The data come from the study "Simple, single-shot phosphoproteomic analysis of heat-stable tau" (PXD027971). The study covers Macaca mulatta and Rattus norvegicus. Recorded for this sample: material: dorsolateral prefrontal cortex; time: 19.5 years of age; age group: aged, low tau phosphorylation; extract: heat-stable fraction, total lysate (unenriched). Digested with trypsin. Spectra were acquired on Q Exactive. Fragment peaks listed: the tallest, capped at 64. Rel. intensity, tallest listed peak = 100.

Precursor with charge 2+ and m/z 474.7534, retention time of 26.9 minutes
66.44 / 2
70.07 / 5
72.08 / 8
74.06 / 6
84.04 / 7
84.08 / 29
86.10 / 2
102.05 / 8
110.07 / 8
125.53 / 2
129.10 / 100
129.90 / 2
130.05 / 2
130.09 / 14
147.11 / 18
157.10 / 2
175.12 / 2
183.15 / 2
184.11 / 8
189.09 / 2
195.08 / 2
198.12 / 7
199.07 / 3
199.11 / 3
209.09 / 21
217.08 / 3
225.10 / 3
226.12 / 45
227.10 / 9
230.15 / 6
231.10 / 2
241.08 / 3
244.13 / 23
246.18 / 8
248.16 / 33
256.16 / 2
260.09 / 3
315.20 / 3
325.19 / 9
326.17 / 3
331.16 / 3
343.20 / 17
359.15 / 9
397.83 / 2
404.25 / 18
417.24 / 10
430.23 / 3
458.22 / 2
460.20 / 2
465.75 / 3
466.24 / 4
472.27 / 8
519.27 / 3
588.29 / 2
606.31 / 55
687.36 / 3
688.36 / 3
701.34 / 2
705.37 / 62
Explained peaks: {"147.11": "y1", "248.16": "y2", "404.25": "y4", "519.27": "y5", "606.31": "y6", "705.37": "y7", "417.24": "y8^2+", "244.13": "b2", "343.20": "b3", "430.23": "b4", "701.34": "b7", "129.10": "y1-H2O", "130.09": "y1-NH3", "230.15": "y2-H2O", "687.36": "y7-H2O", "688.36": "y7-NH3", "226.12": "b2-H2O", "227.10": "b2-NH3", "325.19": "b3-H2O", "326.17": "b3-NH3", "315.20": "a3", "465.75": "precursor-H2O^2+", "466.24": "precursor-NH3^2+", "157.10": "int(GV)", "260.09": "int(SDG)", "359.15": "int(VSDG)", "72.08": "V immonium", "74.06": "T immonium", "84.08": "K-NH3 immonium"}
ID: DKVSDGVTK (0.99)
Chemical formula: C39H69N11O16 | Calculated mass: 947.4924 Da | Explained intensity: 80% | Bonds covered: 7 of 8 | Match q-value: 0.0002 | Order not shown by the fragments: G6-V7